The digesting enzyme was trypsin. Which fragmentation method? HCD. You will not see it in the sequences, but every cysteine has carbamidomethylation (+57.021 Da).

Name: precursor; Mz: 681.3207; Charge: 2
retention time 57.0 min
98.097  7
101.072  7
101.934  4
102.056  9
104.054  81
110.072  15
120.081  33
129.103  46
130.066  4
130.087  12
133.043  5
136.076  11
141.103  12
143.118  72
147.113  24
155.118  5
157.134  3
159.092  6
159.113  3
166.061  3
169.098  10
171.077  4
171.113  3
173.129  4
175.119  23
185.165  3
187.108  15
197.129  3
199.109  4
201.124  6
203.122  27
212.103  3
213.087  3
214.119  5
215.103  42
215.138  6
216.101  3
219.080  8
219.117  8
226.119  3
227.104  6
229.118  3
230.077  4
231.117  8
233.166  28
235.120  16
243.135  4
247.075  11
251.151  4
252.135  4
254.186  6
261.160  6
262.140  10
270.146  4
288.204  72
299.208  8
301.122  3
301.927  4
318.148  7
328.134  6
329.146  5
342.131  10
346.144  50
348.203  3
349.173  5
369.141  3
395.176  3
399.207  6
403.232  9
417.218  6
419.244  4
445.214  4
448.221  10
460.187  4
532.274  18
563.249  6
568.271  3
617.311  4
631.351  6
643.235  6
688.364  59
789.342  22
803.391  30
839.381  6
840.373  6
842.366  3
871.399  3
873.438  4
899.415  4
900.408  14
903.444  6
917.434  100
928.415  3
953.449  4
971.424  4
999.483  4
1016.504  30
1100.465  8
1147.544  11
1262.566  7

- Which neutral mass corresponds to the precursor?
  From (m/z − 1.00728) × 2 we get 1360.627 Da.

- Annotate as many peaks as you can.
  y1+ +R at 175.119, y2+ +L at 288.204, y3+ +D at 403.232, y4+ +E at 532.274, y6+ +GV at 688.364, y7+ +D at 803.391, y8+ +N at 917.434, y9+ +V at 1016.504, y10+ +M at 1147.544, y11+ +D at 1262.566, b2+ +VD at 215.103, b3+ +M at 346.144, b4+ +V at 445.214, y8-H2O+ at 899.415, y8-NH3+ at 900.408, y9-NH3+ at 999.483, b3-H2O+ at 328.134, a2+ at 187.108, a3+ at 318.148, a4+ at 417.218, int VE-CO at 201.124, int MV-CO at 203.122, int VN at 214.119, int DM-CO at 219.080, int VE at 229.118, int ND at 230.077, int MV at 231.117, int DM at 247.075, int VND at 329.146, int DMVN at 460.187, Imm-E at 102.056, Imm-M at 104.054

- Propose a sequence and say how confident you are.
  VDMVNDGVEDLR (confident, 99%)

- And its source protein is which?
  Glutathione S-transferase P (GSTP1, P09211), residues 90 to 101.

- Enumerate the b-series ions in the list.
  b2, b3 and b4.

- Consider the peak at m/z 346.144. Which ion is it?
  The identity of the m/z 346.144 peak is b3+: the first 3 residues (VDM), charge 1+.